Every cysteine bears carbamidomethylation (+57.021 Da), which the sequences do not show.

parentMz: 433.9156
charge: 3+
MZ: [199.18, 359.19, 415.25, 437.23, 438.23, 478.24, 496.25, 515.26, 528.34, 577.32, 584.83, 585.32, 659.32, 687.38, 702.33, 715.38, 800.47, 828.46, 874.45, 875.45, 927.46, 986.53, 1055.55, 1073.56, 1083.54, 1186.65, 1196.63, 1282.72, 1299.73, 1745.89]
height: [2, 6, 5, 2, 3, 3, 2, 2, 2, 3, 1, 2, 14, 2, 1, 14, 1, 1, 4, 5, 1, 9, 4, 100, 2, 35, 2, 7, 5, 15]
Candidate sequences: {"LLSLK[+86.0368]YHPDK": "fairly high, 90%"}
Mods: hydroxyisobutyrylation on K5
Elemental formula: C61H98N14O17
Error: +1.2 ppm
Share of listed intensity explained: 74%
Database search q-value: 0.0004
Protein: Translocation protein SEC63 homolog (Sec63, Q8VHE0)
Species: Mus musculus
Assigned peaks: y3 (359.19), y4 (496.25), y5 (659.32), y6^2+ (437.23), y7 (986.53), y8 (1073.56), y9 (1186.65), b9^2+ (577.32), y4-18 (478.24), y8-18 (1055.55), y9-18^2+ (584.83), y9-17^2+ (585.32), precursor (1299.73), internal SLK[+86.0368] (415.25)

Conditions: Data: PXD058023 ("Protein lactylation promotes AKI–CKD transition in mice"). Material from Mus musculus was analysed. Experimental condition: material: kidney. Digested with trypsin. Analysis was carried out on timsTOF Pro. The peak lists were processed by MaxQuant, which moves fragments of known charge to their 1+ m/z.